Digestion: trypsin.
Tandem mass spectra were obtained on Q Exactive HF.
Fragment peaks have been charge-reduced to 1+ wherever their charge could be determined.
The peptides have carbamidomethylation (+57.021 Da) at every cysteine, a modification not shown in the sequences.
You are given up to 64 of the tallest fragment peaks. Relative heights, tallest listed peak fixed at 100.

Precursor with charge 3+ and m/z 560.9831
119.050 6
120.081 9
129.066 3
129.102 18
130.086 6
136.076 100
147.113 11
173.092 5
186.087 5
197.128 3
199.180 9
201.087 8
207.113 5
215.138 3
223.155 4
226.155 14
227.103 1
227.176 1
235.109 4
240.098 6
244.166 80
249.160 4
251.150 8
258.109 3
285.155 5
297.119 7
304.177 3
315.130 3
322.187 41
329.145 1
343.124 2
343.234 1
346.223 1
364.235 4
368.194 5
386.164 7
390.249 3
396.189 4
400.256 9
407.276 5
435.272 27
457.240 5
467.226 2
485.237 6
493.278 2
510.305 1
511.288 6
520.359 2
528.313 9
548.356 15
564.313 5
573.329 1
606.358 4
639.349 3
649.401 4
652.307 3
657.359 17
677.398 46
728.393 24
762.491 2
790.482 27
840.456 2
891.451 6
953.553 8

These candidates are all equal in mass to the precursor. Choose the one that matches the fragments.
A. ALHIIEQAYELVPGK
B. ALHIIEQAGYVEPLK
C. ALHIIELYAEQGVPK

Answer: C (ALHIIELYAEQGVPK).

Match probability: 0.99
Assignments: {"147.11": "y1", "244.17": "y2", "343.23": "y3", "400.26": "y4", "528.31": "y5", "657.36": "y6", "728.39": "y7", "891.45": "y8", "322.19": "b3", "435.27": "b4", "548.36": "b5", "677.40": "b6", "790.48": "b7", "953.55": "b8", "129.10": "y1-H2O", "130.09": "y1-NH3", "226.16": "y2-H2O", "511.29": "y5-NH3", "639.35": "y6-H2O", "304.18": "b3-H2O", "407.28": "a4", "520.36": "a5", "649.40": "a6", "762.49": "a7", "173.09": "int. AE-CO", "186.09": "int. QG", "197.13": "int. VP", "199.18": "int. II-CO", "201.09": "int. AE", "207.11": "int. YA-CO", "223.16": "int. LH-CO", "227.18": "int. II", "235.11": "int. YA", "240.10": "int. EQ-H2O", "251.15": "int. LH", "258.11": "int. EQ", "285.16": "int. QGV", "297.12": "int. EQG-H2O", "315.13": "int. EQG", "329.15": "int. AEQ", "364.24": "int. LHI", "386.16": "int. AEQG", "493.28": "int. HIIE", "136.08": "immonium Y"}